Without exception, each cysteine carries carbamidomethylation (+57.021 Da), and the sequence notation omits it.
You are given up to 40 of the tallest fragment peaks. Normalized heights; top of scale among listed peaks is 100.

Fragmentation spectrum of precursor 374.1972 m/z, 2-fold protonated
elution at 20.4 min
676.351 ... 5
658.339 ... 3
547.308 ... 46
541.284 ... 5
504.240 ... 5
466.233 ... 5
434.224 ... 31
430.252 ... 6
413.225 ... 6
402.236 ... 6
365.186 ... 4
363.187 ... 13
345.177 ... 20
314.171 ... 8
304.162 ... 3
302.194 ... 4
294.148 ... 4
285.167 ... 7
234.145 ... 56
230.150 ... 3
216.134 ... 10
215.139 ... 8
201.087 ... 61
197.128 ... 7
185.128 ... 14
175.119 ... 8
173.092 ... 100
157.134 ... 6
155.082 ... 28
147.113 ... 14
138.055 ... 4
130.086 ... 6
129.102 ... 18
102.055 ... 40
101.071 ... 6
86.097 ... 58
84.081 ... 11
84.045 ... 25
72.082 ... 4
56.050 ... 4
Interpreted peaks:
147.113 y1
234.145 y2
363.187 y3
434.224 y4
547.308 y5
676.351 y6
201.087 b2
314.171 b3
129.102 y1-H2O
130.086 y1-NH3
216.134 y2-H2O
345.177 y3-H2O
658.339 y6-H2O
173.092 a2
157.134 internal-LA-CO
185.128 internal-LA
84.045 immonium E-H2O
84.081 immonium K-NH3
86.097 immonium L/I
102.055 immonium E
Leading candidate: AELAESK (prob. 98%)
Mods: none | Formula: C31H54N8O13 | Monoisotopic mass: 746.3810 Da | Matched intensity: 81% | Backbone bonds with an ion: 6 of 6 | Measured neutral mass: 746.380 Da | Stretches of unproven order: none

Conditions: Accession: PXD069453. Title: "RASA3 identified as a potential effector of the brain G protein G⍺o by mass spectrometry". Derived from Mus musculus. Whole brain lysate pretreated with GDP or GTPγS; anti-Gαo or control IgG crosslinked-bead IP; short SDS-PAGE gel plug, in-gel trypsin digestion; nanoACQUITY UPLC C18, Q Exactive Plus DDA HCD. Recorded for this sample: material: whole brain lysate immunoprecipitate; treatment: anti-Gαo IP, GDP; dose: 100 µM nucleotide; extract: gel plug in-gel tryptic digest. Digestion of the proteins employed trypsin. The instrument used was Q Exactive Plus.